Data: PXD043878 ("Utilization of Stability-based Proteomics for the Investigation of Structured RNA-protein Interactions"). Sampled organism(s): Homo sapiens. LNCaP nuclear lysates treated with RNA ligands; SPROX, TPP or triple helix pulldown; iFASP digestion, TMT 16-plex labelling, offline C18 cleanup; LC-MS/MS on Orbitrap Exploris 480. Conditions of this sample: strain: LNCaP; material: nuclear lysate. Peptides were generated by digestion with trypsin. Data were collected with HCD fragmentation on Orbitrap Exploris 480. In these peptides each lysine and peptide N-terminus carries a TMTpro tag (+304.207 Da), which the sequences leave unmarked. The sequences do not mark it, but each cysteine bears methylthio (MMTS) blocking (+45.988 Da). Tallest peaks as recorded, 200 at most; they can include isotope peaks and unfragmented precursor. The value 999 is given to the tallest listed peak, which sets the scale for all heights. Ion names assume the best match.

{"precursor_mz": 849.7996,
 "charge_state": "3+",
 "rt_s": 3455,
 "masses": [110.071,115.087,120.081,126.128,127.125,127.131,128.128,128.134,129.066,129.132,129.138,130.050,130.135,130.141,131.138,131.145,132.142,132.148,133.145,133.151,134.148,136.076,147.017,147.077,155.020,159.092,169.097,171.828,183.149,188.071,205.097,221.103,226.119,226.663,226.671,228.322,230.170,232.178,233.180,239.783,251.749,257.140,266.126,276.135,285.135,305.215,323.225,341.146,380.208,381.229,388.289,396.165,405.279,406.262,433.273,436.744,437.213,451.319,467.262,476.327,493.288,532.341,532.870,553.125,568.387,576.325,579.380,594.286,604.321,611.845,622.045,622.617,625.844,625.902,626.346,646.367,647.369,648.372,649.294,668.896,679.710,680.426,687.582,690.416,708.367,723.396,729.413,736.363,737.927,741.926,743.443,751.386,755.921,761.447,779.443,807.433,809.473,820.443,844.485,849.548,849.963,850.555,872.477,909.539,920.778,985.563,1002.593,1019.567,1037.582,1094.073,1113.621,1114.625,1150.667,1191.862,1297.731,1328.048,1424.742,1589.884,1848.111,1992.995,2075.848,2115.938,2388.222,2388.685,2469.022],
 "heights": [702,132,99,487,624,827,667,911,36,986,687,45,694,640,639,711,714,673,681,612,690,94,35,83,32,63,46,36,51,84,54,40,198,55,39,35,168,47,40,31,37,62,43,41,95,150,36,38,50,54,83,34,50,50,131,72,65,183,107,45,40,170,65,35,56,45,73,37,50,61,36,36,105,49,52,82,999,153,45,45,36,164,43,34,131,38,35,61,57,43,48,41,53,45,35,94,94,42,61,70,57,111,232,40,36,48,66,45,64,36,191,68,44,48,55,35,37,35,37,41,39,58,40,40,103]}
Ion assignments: 451.319 y1, 579.380 y2, 680.426 y3, 809.473 y4, 1037.582 y6, 1150.667 y7, 1297.731 y8, 433.273 b2, 532.341 b3, 647.369 b4, 872.477 b6, 985.563 b7, 1113.621 b8, 625.844 b9²⁺, 755.921 b11²⁺, 820.443 b12²⁺, 1019.567 y6-H2O, 405.279 a2, 844.485 a6, 226.119 int(PQ), 257.140 int(HF-CO), 266.126 int(QH), 285.135 int(HF), 341.146 int(DPQ), 467.262 int(PQLQ), 604.321 int(PQLQH), 751.386 int(PQLQHF), 110.071 imm(H), 120.081 imm(F), 305.215 intact tag, 126.128 reporter, 127.125 reporter, 127.131 reporter, 128.128 reporter, 128.134 reporter, 129.132 reporter, 129.138 reporter, 130.135 reporter, 130.141 reporter, 131.138 reporter, 131.145 reporter, 132.142 reporter, 132.148 reporter, 133.145 reporter, 133.151 reporter, 134.148 reporter, 626.346 b9²⁺ 13C, 648.372 b4 13C, 1114.625 b8 13C
Interpretation: GAVDPQLQHFIEVETQK (confident)
PTMs: only the fixed ones
Chemical formula: C102[13C]14H185N25[15N]4O34
Mass error: -8.6 ppm
Share of listed intensity explained: 80%
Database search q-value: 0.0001
From protein: Mitochondrial import inner membrane translocase subunit Tim8 A (TIMM8A, O60220)
Position in protein: 13-29
Protein's organism: Homo sapiens
Termini: one end was not made by the enzyme